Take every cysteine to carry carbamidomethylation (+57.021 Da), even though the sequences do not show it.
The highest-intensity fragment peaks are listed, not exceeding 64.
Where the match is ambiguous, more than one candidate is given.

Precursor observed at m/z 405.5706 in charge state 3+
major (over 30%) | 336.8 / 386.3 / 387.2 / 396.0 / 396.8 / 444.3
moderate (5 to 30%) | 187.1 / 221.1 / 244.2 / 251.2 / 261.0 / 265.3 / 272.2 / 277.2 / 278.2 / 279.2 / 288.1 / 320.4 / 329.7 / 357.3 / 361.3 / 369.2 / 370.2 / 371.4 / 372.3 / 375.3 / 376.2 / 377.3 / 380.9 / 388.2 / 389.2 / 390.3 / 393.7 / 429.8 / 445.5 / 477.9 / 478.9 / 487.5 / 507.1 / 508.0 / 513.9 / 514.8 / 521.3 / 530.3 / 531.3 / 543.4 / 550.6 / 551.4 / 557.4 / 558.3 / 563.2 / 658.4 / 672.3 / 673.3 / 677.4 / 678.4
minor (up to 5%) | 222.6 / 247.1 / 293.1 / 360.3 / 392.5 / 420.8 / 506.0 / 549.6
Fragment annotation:
ion	m/z
y2	244.2
y3	357.3
y4	444.3
y5	543.4
y5++	272.2
y6	658.4
y6++	329.7
y10++	551.4
b5	557.4
b5++	279.2
b6	672.3
b6++	336.8
b7++	386.3
b8++	429.8
b7-H2O++	377.3
y4 13C	445.5
b5 13C	558.3
b6 13C	673.3
Proposed peptides:
- LKTDVDVSLPK [probable, 90%]
PTMs: none
Precursor mass error: -1.5 ppm
Intensity explained: 36%
Residues the ladder does not order: K2-V5, P10-K11

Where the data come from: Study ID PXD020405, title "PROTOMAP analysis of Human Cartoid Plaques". The origin of the sample is Homo sapiens. The sample: material: carotid atherosclerotic plaque tissue; clinical group: carotid atherosclerosis; method: SDS-PAGE in-gel tryptic digest, label-free LC-MS/MS; fraction: gel band 1. The proteins underwent trypsin digestion. Method used for fragmentation: CID. Fragment masses are of low resolution, good to about 0.5 m/z.